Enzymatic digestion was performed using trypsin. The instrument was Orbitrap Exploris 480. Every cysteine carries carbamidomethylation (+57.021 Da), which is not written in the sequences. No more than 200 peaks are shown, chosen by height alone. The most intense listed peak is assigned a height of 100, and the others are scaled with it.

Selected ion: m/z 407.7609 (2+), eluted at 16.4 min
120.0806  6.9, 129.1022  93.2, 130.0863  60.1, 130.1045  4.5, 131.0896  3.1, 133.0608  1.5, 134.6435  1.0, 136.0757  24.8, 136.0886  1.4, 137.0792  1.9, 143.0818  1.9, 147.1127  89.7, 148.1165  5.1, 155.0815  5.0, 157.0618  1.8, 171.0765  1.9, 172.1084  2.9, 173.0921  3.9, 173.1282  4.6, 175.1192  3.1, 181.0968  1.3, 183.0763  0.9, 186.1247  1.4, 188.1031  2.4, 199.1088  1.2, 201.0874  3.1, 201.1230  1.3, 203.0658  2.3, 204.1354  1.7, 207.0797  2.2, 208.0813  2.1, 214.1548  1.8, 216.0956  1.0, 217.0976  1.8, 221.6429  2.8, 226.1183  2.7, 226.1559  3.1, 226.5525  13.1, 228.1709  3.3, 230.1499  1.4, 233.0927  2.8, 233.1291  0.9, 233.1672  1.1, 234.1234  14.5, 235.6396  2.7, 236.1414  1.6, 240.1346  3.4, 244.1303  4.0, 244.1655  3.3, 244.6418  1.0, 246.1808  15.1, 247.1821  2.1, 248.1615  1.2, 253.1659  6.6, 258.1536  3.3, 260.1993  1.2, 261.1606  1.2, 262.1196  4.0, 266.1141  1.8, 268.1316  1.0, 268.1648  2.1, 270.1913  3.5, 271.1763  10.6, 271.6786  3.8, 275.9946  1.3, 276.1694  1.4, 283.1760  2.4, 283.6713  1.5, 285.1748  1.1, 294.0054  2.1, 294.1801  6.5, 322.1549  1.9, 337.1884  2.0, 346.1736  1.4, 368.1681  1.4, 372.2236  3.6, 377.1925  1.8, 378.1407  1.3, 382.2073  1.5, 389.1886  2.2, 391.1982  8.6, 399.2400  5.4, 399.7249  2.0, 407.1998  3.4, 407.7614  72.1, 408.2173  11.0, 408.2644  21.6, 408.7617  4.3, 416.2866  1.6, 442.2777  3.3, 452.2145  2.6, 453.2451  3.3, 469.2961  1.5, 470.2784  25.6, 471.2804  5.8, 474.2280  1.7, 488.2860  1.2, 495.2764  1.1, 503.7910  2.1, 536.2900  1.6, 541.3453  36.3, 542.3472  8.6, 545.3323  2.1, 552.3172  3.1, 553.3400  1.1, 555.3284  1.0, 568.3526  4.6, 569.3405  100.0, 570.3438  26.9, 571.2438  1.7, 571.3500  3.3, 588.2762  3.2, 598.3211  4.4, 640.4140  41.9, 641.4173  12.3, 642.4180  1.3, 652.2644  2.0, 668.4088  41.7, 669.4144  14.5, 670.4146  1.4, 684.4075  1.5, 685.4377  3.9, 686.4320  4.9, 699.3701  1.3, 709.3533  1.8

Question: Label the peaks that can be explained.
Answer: 147.1127 y(1) +K, 246.1808 y(2) +V, 416.2866 y(4) +AV, 545.3323 y(5) +E, 270.1913 b(2) +LR, 235.6396 b(4)(2+) +EA, 569.3405 b(5) +V, 285.1748 b(5)(2+), 668.4088 b(6) +V, 129.1022 y(1)-H2O, 130.0863 y(1)-NH3, 228.1709 y(2)-H2O, 684.4075 y(6)-NH3, 253.1659 b(2)-NH3, 382.2073 b(3)-NH3, 453.2451 b(4)-NH3, 552.3172 b(5)-NH3, 276.1694 b(5)-H2O(2+), 541.3453 a(5), 640.4140 a(6), 407.7614 parent(2+), 173.0921 internal EA-CO, 183.0763 internal EA-H2O, 201.0874 internal EA, 130.1045 y(1)-H2O+i, 131.0896 y(1)-NH3+i, 148.1165 y(1)+i, 236.1414 b(4)(2+)+i, 247.1821 y(2)+i, 408.2644 parent(2+)+i, 542.3472 a(5)+i, 570.3438 b(5)+i, 571.3500 b(5)+2i, 641.4173 a(6)+i, 642.4180 a(6)+2i, 669.4144 b(6)+i, 670.4146 b(6)+2i

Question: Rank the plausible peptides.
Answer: {"LREAVVK": "95%"}

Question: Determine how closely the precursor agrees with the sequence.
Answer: We calculate m/z 407.7609, so the error is 0.0 ppm.

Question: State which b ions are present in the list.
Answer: b2, b4, b5 and b6.

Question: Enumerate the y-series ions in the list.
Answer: y1, y2, y4 and y5.

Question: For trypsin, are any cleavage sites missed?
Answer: No cut occurred after R2, so the count is 1.